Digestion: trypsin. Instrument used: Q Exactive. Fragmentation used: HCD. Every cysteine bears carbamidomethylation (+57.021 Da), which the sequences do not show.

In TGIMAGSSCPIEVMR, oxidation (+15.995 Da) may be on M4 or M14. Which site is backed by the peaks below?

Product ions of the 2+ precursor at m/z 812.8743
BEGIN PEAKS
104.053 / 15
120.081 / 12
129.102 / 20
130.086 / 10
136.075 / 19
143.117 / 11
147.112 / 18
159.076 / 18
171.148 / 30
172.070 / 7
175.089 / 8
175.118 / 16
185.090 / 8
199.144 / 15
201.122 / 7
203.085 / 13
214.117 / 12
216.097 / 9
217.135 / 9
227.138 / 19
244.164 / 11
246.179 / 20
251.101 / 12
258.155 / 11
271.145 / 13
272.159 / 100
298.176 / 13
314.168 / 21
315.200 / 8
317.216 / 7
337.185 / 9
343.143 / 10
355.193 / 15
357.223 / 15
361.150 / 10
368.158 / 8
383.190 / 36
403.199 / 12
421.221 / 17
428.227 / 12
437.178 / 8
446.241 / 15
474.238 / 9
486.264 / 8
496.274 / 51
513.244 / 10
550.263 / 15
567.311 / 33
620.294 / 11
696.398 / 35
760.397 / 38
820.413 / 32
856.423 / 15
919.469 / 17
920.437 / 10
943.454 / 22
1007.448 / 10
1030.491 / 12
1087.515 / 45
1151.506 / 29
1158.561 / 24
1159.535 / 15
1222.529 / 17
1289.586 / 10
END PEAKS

It sits on M14: TGIMAGSSCPIEVM[Oxidation]R. The modification must be on M14, not on M4, to fit y3 at 421.221, y6 at 760.397 and y10 at 1151.506.

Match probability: 99%
Fragment assignments: 272.159 b3 | 1087.515 y10-CH4SO | 760.397 y6 | 696.398 y6-CH4SO | 1151.506 y10 | 159.076 b2 | 421.221 y3 | 175.118 y1 | 446.241 a5 | 104.053 M immonium | 357.223 y3-CH4SO | 550.263 y4 | 403.199 b4 | 1030.491 y9-CH4SO | 258.155 y2-CH4SO | 244.164 a3 | 513.244 b6-H2O | 1007.448 y8 | 1289.586 y12-CH4SO | 920.437 y7 | 216.097 int(AGS) | 474.238 b5 | 486.264 y4-CH4SO